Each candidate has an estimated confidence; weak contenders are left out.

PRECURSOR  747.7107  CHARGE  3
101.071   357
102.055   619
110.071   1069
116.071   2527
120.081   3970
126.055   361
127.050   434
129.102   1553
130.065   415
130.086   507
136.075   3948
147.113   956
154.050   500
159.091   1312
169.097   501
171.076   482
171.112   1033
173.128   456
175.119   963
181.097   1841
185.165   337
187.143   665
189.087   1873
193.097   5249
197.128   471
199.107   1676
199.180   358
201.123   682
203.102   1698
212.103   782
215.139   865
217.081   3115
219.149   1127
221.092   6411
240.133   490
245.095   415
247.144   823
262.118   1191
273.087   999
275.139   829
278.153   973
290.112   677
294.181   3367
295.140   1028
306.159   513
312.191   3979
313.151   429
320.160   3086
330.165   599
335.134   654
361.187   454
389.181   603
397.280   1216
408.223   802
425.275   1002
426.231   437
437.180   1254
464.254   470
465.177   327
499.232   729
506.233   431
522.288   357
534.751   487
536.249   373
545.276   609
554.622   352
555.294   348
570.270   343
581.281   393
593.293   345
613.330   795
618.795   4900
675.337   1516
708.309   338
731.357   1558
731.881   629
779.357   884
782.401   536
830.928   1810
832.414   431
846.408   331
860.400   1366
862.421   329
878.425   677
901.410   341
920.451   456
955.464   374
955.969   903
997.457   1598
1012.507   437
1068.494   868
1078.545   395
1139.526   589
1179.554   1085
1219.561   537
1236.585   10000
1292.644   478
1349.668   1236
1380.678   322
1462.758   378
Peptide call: GYVFNPTLLPAAHEWNQQR
Confidence: 0.99
PTMs: none
Calculated mass: 2240.1127 Da
Mass error: -1.1 ppm
Protein's organism: Drosophila melanogaster
Order not shown by the fragments: G1-Y2, F4-N5, N16-Q18
Labelled peaks:
* 175.119 = y1
* 545.276 = y4
* 731.357 = y5
* 860.400 = y6
* 997.457 = y7
* 499.232 = y7++
* 1068.494 = y8
* 534.751 = y8++
* 1139.526 = y9
* 570.270 = y9++
* 1236.585 = y10
* 618.795 = y10++
* 1349.668 = y11
* 675.337 = y11++
* 1462.758 = y12
* 731.881 = y12++
* 782.401 = y13++
* 830.928 = y14++
* 221.092 = b2
* 320.160 = b3
* 1219.561 = y10-NH3
* 193.097 = a2
* 169.097 = int. PA
* 171.112 = int. PT-CO
* 181.097 = int. PT-H2O
* 187.143 = int. TL-CO
* 197.128 = int. TL-H2O
* 199.107 = int. PT
* 212.103 = int. NP
* 215.139 = int. TL
* 219.149 = int. VF-CO
* 240.133 = int. PAA
* 247.144 = int. VF
* 262.118 = int. FN
* 294.181 = int. PTL-H2O
* 295.140 = int. NPT-H2O
* 312.191 = int. PTL
* 313.151 = int. NPT
* 361.187 = int. VFN
* 425.275 = int. PTLL
* 426.231 = int. NPTL
* 506.233 = int. PAAHE
* 101.071 = Imm-Q
* 102.055 = Imm-E
* 110.071 = Imm-H
* 120.081 = Imm-F
* 136.075 = Imm-Y
* 159.091 = Imm-W

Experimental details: Species of origin: Drosophila melanogaster. Digestion of the proteins employed trypsin. Spectra were recorded on Q Exactive using HCD fragmentation.